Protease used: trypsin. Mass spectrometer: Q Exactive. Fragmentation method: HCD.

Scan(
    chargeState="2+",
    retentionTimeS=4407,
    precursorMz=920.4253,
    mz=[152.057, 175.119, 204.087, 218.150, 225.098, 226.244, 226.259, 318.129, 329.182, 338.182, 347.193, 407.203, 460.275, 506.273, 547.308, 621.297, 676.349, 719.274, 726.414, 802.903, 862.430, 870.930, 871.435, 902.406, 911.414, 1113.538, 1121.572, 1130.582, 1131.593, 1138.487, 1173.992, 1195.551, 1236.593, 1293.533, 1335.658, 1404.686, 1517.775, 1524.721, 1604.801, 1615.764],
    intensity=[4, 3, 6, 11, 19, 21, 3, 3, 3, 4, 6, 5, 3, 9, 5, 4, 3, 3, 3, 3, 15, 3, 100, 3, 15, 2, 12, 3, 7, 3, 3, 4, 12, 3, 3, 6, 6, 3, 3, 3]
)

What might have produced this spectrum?
HSLS[Phospho]VDGSSTLESIEAK
Conf.: very high, 99%

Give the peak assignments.
y2 at 218.150, b2 at 225.098, y3-H2O at 329.182, b3 at 338.182, y3 at 347.193, b4-H3PO4 at 407.203, y4 at 460.275, b5-H3PO4 at 506.273, y5 at 547.308, b6-H3PO4 at 621.297, y6 at 676.349, b6 at 719.274, y16-H3PO4^2+ at 802.903, precursor-H3PO4^2+ at 871.435, precursor-H2O^2+ at 911.414, y11 at 1121.572, b12-H3PO4 at 1195.551, y12 at 1236.593, b12 at 1293.533, y13 at 1335.658, y14-H3PO4 at 1404.686, y15-H3PO4 at 1517.775, b15-H3PO4 at 1524.721, y16-H3PO4 at 1604.801, y15 at 1615.764

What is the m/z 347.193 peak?
The peak at m/z 347.193 is the ion y3, which here means the last 3 residues (EAK), charge 1+.